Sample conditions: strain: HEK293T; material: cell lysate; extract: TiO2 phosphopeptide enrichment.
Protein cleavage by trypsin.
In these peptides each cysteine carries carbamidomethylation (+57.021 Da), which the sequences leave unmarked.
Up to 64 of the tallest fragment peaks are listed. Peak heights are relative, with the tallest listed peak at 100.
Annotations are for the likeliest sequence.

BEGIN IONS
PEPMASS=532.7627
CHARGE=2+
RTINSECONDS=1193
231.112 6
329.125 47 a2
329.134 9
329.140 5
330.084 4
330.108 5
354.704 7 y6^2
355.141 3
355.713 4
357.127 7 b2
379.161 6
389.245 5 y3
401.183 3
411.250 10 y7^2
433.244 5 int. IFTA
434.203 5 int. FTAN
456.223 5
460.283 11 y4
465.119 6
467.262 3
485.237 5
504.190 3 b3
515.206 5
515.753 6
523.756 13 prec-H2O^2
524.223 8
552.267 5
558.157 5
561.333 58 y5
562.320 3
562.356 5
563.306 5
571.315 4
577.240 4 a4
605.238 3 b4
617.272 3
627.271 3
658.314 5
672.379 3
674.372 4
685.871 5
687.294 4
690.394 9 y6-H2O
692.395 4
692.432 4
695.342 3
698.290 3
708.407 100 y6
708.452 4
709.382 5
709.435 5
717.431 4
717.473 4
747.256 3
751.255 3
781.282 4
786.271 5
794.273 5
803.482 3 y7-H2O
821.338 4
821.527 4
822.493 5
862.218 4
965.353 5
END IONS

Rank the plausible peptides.
Y[Phospho]IFTANKK (99%)

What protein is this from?
Mediator of RNA polymerase II transcription subunit 13-like (MED13L, Q71F56), residues 725 to 732.

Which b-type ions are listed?
b2, b3 and b4.